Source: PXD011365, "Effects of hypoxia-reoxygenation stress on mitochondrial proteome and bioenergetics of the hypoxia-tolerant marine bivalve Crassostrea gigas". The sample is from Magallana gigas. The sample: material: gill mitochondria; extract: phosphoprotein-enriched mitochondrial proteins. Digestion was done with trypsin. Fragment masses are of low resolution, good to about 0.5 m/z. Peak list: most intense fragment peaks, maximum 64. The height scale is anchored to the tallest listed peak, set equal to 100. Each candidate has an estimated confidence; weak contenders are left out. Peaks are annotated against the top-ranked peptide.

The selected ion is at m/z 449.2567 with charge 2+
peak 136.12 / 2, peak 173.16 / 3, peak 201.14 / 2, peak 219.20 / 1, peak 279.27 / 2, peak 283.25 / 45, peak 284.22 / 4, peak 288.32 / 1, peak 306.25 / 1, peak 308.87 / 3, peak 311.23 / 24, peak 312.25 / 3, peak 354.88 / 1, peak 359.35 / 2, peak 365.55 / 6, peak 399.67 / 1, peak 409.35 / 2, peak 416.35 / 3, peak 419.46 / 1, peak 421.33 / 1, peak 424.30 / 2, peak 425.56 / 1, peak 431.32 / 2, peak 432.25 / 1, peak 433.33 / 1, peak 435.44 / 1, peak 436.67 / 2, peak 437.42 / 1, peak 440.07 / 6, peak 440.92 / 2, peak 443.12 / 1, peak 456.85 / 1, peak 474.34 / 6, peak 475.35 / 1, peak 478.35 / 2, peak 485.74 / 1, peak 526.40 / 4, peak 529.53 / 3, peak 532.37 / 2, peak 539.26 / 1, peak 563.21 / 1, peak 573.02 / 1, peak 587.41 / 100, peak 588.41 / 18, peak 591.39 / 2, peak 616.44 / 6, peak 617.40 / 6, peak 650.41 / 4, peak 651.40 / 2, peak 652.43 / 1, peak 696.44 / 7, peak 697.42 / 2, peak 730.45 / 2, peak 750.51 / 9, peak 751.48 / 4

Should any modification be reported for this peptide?
No modification to report.

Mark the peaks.
474.34 y4
587.41 y5 +L
750.51 y6 +Y
311.23 b2 +FY
751.48 b6
283.25 a2
136.12 imm(Y)
475.35 y4+i
588.41 y5+i

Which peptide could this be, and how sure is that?
#1 FYLDIVK	very strong

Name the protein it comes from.
Heat shock 70 kDa protein 12A (CGI_10027546, K1QGM4), residues 479 to 485; number of other genes with the same peptide: 1.

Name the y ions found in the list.
y4, y5 and y6.

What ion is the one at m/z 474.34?
m/z 474.34: y4, the last 4 residues (DIVK), charge 1+.

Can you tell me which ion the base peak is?
The identity of the m/z 587.41 peak is y5: the last 5 residues (LDIVK), charge 1+.